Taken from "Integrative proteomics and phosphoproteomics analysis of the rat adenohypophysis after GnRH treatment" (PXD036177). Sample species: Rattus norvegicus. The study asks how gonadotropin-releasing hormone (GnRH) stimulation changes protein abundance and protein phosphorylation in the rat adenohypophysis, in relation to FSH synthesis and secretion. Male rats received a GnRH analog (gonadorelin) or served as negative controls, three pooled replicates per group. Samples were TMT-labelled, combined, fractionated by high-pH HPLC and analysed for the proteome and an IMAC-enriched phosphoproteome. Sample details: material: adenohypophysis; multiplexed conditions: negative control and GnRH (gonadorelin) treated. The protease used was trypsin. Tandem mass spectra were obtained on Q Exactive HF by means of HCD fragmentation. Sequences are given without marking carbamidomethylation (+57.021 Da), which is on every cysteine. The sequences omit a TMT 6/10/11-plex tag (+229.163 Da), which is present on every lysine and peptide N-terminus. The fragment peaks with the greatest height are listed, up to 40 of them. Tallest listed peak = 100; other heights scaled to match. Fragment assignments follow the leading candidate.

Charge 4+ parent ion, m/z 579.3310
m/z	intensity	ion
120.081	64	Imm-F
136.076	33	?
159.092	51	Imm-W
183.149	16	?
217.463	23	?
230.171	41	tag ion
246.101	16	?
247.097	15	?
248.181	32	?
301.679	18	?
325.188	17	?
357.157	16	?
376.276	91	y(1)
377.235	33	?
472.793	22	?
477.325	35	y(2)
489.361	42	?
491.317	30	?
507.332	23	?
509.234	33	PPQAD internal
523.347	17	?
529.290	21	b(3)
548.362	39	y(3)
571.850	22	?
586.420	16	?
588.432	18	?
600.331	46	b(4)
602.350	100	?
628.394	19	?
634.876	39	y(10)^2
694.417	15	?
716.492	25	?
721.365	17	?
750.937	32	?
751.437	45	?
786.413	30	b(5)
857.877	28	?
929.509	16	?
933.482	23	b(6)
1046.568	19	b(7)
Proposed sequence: GQNAWFLPPQADIVATK
Conf.: confident
Other candidates: none in contention
Precursor error: +2.7 ppm | Matched intensity: 43% | Taxon: Rattus norvegicus | Residues the ladder does not order: G1-N3, P8-V14